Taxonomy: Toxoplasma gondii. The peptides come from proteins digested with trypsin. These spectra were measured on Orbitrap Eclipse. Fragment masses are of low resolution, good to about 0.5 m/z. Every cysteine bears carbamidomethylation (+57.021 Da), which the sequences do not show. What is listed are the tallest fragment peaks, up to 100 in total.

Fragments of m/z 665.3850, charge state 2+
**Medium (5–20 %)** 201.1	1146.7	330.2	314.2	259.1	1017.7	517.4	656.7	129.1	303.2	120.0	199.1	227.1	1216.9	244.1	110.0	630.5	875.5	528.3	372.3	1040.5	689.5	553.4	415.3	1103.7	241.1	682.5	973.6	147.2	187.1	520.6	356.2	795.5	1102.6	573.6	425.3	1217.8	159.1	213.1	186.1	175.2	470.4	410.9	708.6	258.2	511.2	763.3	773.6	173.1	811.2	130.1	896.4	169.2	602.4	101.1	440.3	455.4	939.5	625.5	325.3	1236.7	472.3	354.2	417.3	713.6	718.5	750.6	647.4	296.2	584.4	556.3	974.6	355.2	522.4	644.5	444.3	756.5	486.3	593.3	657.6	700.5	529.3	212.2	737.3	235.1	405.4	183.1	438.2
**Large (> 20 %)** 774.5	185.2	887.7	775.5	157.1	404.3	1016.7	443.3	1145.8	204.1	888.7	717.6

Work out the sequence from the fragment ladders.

Since the precursor at m/z 665.3850 has charge 2+, its neutral mass is 1328.755 Da.

The y ions, taken from the C-terminus, build up from water plus a proton (19.018):
y1 147.2: +128.2 = K/Q
y2 204.1: +56.9 = G
y3 303.2: +99.1 = V
y4 404.3: +101.1 = T
y5 517.4: +113.1 = L/I
y6 630.5: +113.1 = L/I
y7 717.6: +87.1 = S
y8 774.5: +56.9 = G
y9 887.7: +113.2 = L/I
y10 1016.7: +129.0 = E
y11 1145.8: +129.1 = E
y12 1216.9: +71.1 = A
From the final y ion to the whole peptide (MH+): 112.9 = L/I

b series, read from the N-terminus, starting from a proton (1.007):
b2 185.2: +184.2 = a gap (could be A + L/I, or P + S, in either order)
b3 314.2: +129.0 = E
b4 443.3: +129.1 = E
b5 556.3: +113.0 = L/I

We match the spectrum to LAEELGSLLTVGK, calculated mass 1328.755 Da. The masses do not tell L from I or K from Q, so that choice is not read from the ladders.

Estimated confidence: 0.99
Identified fragments: 147.2 [y(1)], 204.1 [y(2)], 303.2 [y(3)], 404.3 [y(4)], 517.4 [y(5)], 630.5 [y(6)], 717.6 [y(7)], 774.5 [y(8)], 887.7 [y(9)], 1016.7 [y(10)], 1145.8 [y(11)], 573.6 [y(11)++], 1216.9 [y(12)], 185.2 [b(2)], 314.2 [b(3)], 443.3 [b(4)], 556.3 [b(5)], 129.1 [y(1)-H2O], 187.1 [y(2)-NH3], 756.5 [y(8)-H2O], 296.2 [b(3)-H2O], 425.3 [b(4)-H2O], 795.5 [b(8)-H2O], 157.1 [a(2)], 415.3 [a(4)], 528.3 [a(5)], 656.7 [p-H2O++], 405.4 [y(4) iso1], 444.3 [b(4) iso1], 718.5 [y(7) iso1], 775.5 [y(8) iso1], 888.7 [y(9) iso1], 1017.7 [y(10) iso1], 1146.7 [y(11) iso1], 1217.8 [y(12) iso1]